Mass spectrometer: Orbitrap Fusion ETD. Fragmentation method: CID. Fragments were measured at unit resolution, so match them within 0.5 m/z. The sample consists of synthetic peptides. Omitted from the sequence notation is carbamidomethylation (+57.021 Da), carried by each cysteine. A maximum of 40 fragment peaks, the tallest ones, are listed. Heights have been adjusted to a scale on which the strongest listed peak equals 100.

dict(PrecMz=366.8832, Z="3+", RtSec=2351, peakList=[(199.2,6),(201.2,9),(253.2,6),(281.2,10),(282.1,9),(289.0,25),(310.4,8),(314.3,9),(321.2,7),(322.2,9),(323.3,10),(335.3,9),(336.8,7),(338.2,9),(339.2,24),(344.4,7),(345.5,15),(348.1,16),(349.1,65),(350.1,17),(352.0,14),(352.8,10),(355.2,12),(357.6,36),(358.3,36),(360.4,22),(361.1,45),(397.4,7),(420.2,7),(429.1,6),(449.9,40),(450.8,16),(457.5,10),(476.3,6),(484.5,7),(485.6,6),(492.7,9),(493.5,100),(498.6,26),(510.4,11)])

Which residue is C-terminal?
Lysine, written K.

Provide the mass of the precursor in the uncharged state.
M = (m/z − 1.00728) × 3 = 1097.628 Da.

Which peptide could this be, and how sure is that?
LSM(ox)QILHLK
Probability correct: 99%

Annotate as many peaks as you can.
y3++: 199.2
b2+: 201.2
b3+: 348.1
b6++: 352.0
prec-H2O+++: 361.1
y3+: 397.4
b7++: 420.2
y7++: 449.9
b4+: 476.3
y8++: 493.5
y4+: 510.4